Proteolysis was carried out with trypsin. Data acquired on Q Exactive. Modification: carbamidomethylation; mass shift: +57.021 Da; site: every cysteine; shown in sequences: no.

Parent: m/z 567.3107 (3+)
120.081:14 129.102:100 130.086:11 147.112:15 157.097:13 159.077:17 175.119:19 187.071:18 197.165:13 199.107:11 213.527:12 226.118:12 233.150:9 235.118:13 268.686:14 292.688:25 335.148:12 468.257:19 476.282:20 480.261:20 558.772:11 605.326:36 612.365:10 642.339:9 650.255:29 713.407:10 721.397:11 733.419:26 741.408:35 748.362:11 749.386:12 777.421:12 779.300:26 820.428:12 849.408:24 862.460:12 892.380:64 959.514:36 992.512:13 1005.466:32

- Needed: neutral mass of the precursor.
  1698.910 Da [(m/z − 1.00728) × 3].

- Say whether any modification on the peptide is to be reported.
  No modifications to list.

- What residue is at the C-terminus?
  It is arginine (R).

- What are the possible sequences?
  RKPMVEPEKESLTR
Certainty: 99%

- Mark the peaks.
  175.119 y1, 476.282 y4, 480.261 y8++, 605.326 y5, 612.365 b5, 713.407 a6, 733.419 y6, 741.408 b6, 862.460 y7, 959.514 y8

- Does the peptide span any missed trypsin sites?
  Missed cleavages: 2; C-terminal to R1 and K9.